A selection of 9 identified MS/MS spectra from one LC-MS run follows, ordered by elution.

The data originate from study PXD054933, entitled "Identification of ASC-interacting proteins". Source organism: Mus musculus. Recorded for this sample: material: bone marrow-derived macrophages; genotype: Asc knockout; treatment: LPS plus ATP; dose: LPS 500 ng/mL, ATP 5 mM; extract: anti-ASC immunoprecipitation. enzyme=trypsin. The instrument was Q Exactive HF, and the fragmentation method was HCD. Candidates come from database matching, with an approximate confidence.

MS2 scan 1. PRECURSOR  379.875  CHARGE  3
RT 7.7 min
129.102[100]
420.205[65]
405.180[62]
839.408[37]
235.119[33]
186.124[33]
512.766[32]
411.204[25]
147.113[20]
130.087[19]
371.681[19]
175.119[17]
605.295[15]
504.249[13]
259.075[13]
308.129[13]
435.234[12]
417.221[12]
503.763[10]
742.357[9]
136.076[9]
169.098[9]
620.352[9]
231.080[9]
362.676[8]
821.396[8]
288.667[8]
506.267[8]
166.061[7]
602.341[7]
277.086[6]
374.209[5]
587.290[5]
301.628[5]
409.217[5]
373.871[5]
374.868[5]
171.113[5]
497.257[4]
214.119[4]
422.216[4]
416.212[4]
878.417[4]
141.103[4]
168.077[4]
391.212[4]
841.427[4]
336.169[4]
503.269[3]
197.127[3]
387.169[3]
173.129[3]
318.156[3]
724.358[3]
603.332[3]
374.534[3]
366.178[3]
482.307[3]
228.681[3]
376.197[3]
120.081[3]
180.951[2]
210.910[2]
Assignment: IGKPHTVPC[+58.0055]K [0.90]
Annotated peaks: y1-H2O (129.102), y1-NH3 (130.087), b3-H2O++ (141.103), y1 (147.113), b2 (171.113), GK internal (186.124), VP internal (197.127), PC[+58.0055]-CO internal (231.080), PH internal (235.119), PC[+58.0055] internal (259.075), y2 (308.129), PHT-H2O internal (318.156), PHT internal (336.169), y6-H2O++ (362.676), y6++ (371.681), prec-H2O+++ (373.871), prec-H2O+++ 13C (374.209), y3-H2O (387.169), y3 (405.180), y7-H2O++ (411.204), y7++ (420.205), PHTV internal (435.234), y9-H2O++ (503.763), y4 (504.249), y9++ (512.766), y5-H2O (587.290), y5 (605.295), y6 (742.357), y7-H2O (821.396), y7 (839.408)

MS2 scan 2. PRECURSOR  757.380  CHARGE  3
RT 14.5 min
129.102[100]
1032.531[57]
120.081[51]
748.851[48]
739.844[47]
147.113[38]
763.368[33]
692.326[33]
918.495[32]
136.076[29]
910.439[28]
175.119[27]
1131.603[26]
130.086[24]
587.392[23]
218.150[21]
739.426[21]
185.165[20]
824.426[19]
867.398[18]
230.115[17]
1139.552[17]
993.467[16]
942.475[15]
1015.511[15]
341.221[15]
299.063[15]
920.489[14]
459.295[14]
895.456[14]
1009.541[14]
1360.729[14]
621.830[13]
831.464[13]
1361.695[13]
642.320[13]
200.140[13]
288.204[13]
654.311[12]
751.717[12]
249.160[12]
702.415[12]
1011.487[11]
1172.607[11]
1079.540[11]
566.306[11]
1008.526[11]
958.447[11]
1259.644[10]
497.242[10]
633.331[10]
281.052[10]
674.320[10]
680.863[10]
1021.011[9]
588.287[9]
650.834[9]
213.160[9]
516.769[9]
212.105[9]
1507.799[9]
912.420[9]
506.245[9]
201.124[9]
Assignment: KTC[+58.0055]TTVAFTQVNSEDKGALAK [0.90]
Annotated peaks: immonium F (120.081), y1-H2O (129.102), y1-NH3 (130.086), y1 (147.113), y2-H2O (200.140), y2-NH3 (201.124), TQ-H2O internal (212.105), y2 (218.150), TQ internal (230.115), y5 (459.295), b9-H2O++ (497.242), b9++ (506.245), y10++ (516.769), y11++ (566.306), y6 (587.392), y12-NH3++ (621.830), b6-H2O (674.320), y13++ (680.863), b6 (692.326), y7 (702.415), prec-NH3+++ (751.717), b7 (763.368), y8 (831.464), b8 (910.439), y9 (918.495), b9-H2O (993.467), b9 (1011.487), y10-NH3 (1015.511), y19++ (1021.011), y10 (1032.531), y11 (1131.603), b10 (1139.552), y12 (1259.644), y13 (1360.729), y14 (1507.799)

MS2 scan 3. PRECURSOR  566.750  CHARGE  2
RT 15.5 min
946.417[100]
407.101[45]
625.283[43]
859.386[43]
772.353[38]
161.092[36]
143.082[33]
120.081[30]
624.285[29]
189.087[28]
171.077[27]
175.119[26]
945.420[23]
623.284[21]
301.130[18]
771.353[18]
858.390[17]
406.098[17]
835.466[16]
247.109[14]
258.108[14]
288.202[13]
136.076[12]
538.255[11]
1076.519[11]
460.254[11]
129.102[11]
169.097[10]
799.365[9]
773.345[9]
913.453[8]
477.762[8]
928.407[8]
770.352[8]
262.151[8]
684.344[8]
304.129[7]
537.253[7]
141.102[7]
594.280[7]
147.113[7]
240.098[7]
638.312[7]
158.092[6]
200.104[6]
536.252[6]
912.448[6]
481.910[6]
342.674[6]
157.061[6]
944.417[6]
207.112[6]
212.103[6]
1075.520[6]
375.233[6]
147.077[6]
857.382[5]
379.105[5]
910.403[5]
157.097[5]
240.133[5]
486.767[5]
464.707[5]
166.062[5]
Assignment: STSSFSC[+58.0055]LSR [0.90]
Annotated peaks: immonium F (120.081), y1-NH3 (158.092), a2 (161.092), b2-H2O (171.077), y1 (175.119), b2 (189.087), b3-H2O (258.108), y2 (262.151), y3 (375.233), y4 (536.252), y5 (623.284), y6 (770.352), y7 (857.382), y8 (944.417)

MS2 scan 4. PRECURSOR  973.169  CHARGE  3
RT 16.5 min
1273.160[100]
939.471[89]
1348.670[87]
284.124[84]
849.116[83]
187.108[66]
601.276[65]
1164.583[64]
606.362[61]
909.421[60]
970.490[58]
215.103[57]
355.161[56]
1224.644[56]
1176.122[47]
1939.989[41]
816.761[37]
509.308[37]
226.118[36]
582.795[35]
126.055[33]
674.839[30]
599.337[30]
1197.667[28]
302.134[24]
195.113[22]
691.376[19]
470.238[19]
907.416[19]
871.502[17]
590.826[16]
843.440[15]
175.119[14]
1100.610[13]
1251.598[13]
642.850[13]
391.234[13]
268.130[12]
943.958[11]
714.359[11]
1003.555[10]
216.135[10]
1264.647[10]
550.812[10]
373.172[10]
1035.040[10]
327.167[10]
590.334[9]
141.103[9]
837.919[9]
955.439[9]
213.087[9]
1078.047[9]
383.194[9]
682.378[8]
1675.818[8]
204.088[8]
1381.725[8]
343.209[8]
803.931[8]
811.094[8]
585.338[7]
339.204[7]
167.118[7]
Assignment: DVSAPPPVSKPPAPTQPSPQPQIPC[+58.0055]PAR [0.90]
Annotated peaks: PP-CO internal (167.118), y1 (175.119), a2 (187.108), PP internal (195.113), b2 (215.103), SK internal (216.135), QP internal (226.118), b3-H2O (284.124), b3 (302.134), PTQ internal (327.167), PQI internal (339.204), y3 (343.209), b4-H2O (355.161), b4 (373.172), PPPV internal (391.234), y8++ (470.238), PPVSK internal (509.308), y10++ (582.795), y5 (601.276), PPPVSK internal (606.362), y12++ (674.839), y6 (714.359), y15++ (837.919), y8 (939.471), y18++ (970.490), y20++ (1078.047), y10 (1164.583), y22++ (1176.122), y23++ (1224.644), y24-NH3++ (1264.647), y24++ (1273.160), y12 (1348.670), y18 (1939.989)

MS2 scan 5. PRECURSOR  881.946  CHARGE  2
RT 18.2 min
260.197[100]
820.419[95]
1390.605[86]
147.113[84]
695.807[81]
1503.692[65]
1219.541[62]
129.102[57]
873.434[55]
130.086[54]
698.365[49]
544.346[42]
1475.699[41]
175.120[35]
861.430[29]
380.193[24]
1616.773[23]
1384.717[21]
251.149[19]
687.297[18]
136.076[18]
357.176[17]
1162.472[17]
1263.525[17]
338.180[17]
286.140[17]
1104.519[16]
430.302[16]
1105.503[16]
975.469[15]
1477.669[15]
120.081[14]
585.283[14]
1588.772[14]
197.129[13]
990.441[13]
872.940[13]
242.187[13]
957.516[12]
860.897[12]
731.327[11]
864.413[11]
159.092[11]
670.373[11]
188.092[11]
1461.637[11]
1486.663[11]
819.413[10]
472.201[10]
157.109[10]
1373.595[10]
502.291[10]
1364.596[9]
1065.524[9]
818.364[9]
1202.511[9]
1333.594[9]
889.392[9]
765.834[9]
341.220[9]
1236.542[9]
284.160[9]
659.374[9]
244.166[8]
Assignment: RGPC[+58.0055]IIYNEDNGIIK [0.90]
Annotated peaks: y1-H2O (129.102), y1-NH3 (130.086), immonium Y (136.076), y1 (147.113), y2-H2O (242.187), y2 (260.197), y4 (430.302), b4 (472.201), y5 (544.346), b5 (585.283), y6 (659.374), a6 (670.373), b12-NH3++ (687.297), b12++ (695.807), b6 (698.365), b7 (861.430), prec-H2O++ (872.940), prec-NH3++ (873.434), b8 (975.469), y9 (1065.524), b9 (1104.519), b10-NH3 (1202.511), b10 (1219.541), b11 (1333.594), b12 (1390.605), a13 (1475.699), b13-NH3 (1486.663), b13 (1503.692), y14-H2O (1588.772), b14 (1616.773)

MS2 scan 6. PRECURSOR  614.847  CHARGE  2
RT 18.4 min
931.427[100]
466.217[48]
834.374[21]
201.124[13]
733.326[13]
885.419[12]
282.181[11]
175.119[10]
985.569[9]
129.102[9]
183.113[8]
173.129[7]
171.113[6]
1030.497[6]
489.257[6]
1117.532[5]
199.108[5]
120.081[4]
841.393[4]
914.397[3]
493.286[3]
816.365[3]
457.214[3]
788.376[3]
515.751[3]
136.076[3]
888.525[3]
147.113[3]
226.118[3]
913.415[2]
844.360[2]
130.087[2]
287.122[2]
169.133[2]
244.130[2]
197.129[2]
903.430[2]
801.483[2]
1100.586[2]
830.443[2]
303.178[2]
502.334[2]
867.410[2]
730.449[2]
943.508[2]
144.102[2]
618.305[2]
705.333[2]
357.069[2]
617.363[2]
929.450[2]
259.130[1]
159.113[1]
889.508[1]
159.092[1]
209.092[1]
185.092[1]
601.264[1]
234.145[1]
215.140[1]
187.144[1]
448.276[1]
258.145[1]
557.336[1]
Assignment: KDPSAIDTLLR [0.90]
Modified residues: none
Molecular formula: C53H93N15O18
Explained intensity: 10%
Annotated peaks: y1 (175.119), b2-H2O (226.118), b2 (244.130), y9++ (493.286), y4 (502.334), y5 (617.363), y6 (730.449), y7 (801.483), y8 (888.525), y9 (985.569), y10 (1100.586)

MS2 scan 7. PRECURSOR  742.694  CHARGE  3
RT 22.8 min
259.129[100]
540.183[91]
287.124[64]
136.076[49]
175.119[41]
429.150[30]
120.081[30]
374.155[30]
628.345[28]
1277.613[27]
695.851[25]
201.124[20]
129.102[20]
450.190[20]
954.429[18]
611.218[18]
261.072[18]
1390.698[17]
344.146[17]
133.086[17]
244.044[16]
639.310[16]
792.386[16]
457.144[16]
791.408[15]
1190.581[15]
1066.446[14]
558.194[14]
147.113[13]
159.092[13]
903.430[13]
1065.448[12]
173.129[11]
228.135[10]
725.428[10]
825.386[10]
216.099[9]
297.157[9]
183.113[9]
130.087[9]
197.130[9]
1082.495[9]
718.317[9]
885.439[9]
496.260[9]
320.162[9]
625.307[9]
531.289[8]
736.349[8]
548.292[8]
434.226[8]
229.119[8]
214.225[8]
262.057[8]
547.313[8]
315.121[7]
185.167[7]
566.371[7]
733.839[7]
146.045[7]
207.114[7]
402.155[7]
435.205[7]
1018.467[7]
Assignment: LDDLSVLDLSHNQLTEC[+58.0055]PR [0.90]
Annotated peaks: y1 (175.119), a2 (201.124), b2 (229.119), b3 (344.146), y13++ (792.386), y15++ (885.439), y8 (1018.467)

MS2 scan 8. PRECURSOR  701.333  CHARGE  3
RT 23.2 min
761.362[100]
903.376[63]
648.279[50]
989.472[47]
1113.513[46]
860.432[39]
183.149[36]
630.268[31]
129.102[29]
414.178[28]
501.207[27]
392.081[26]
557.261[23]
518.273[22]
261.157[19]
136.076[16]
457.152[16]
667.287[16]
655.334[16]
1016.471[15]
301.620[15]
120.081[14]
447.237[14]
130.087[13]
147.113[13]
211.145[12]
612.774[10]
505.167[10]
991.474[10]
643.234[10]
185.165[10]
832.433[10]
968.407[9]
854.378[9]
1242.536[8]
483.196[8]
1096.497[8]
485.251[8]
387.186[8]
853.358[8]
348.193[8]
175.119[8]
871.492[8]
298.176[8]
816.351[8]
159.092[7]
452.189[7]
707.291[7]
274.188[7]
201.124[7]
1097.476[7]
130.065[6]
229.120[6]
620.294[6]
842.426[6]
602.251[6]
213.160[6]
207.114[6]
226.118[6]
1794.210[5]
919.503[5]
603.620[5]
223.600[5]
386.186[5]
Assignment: [+42.0106]-AYHSFLVEPISC[+58.0055]HAWNK [0.90]
Annotated peaks: immonium F (120.081), y1-H2O (129.102), y1-NH3 (130.087), immonium Y (136.076), y1 (147.113), immonium W (159.092), PI-CO internal (183.149), LV-CO internal (185.165), IS internal (201.124), PI internal (211.145), LV internal (213.160), VE internal (229.120), y2 (261.157), PIS internal (298.176), SFL internal (348.193), a3 (386.186), b3 (414.178), y3 (447.237), y7++ (452.189), SC[+58.0055]HA internal (457.152), b4-H2O (483.196), HSFL internal (485.251), b4 (501.207), y4 (518.273), y9++ (557.261), y10-H2O++ (612.774), b5-H2O (630.268), b5 (648.279), y5 (655.334), PISC[+58.0055]HA internal (667.287), b6 (761.362), y6 (816.351), a7 (832.433), b7-H2O (842.426), b7 (860.432), y7 (903.376), b8 (989.472), y8 (1016.471), y9-NH3 (1096.497), y9 (1113.513)

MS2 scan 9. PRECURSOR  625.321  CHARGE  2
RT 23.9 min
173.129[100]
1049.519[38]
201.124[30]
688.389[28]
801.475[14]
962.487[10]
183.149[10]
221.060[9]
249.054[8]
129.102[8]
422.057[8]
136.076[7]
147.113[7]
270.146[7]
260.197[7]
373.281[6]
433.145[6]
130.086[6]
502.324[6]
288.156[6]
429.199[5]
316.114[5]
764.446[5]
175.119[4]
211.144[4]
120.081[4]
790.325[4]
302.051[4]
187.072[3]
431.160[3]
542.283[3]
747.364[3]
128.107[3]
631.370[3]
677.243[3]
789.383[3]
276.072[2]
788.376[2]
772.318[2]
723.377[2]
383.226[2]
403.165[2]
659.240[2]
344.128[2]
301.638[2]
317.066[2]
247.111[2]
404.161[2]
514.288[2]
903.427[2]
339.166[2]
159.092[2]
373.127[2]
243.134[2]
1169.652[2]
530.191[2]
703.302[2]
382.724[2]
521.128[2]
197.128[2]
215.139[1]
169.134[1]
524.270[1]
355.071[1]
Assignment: SLSC[+58.0055]LGEELLK [0.90]
Annotated peaks: y1-H2O (129.102), y1-NH3 (130.086), y1 (147.113), a2 (173.129), GE internal (187.072), b2 (201.124), EL-CO internal (215.139), SC[+58.0055]-CO internal (221.060), EL internal (243.134), SC[+58.0055] internal (249.054), y2 (260.197), b3-H2O (270.146), b3 (288.156), GEE internal (316.114), y3 (373.281), LGEE internal (429.199), b4-H2O (431.160), y4 (502.324), y5 (631.370), y6 (688.389), y7 (801.475), y8 (962.487), y9 (1049.519)